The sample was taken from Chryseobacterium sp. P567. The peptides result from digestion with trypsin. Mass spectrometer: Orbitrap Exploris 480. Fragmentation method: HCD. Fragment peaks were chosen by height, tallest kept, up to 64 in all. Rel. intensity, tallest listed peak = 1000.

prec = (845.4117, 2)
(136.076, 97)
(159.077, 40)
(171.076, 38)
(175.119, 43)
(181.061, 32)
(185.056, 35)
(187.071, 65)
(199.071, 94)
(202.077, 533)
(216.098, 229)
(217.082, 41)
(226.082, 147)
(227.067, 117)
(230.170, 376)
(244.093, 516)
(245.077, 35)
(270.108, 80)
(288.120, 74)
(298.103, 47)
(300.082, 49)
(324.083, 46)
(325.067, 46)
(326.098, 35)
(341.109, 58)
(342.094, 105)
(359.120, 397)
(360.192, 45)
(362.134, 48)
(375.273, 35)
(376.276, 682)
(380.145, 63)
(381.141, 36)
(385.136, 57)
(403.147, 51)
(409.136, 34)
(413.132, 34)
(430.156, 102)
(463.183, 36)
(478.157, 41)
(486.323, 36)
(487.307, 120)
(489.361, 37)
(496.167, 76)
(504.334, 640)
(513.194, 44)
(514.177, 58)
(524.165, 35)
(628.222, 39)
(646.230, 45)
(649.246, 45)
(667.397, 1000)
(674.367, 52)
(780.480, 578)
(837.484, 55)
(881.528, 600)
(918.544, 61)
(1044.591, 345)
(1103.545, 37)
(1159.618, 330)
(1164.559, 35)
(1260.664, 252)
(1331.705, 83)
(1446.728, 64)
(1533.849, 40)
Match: NEDATDYTLYQK[TMT6plex]
Confidence: 99%
Modified residues: a TMT 6/10/11-plex tag on K12; Calculated mass: 1688.8096 Da; Precursor error: -0.5 ppm; Share of listed intensity explained: 82%; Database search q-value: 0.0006; Observed mass: 1688.809 Da; Residues whose order the peaks leave open: N1-E2
Identified fragments: 136.076 imm(Y), 159.077 int DA-CO, 187.071 int DA, 199.071 int TD-H2O, 216.098 a2, 217.082 int TD, 226.082 b2-H2O, 227.067 b2-NH3, 230.170 whole tag, 244.093 b2, 245.077 int ED, 270.108 int DAT-H2O, 288.120 int DAT, 341.109 b3-H2O, 342.094 b3-NH3, 359.120 b3, 362.134 int TDY-H2O, 376.276 y1, 380.145 int TDY, 403.147 int DATD, 413.132 b4-NH3, 430.156 b4, 486.323 y2-H2O, 487.307 y2-NH3, 504.334 y2, 513.194 b5-H2O, 514.177 b5-NH3, 628.222 b6-H2O, 646.230 b6, 667.397 y3, 780.480 y4, 881.528 y5, 1044.591 y6, 1159.618 y7, 1260.664 y8, 1331.705 y9, 1446.728 y10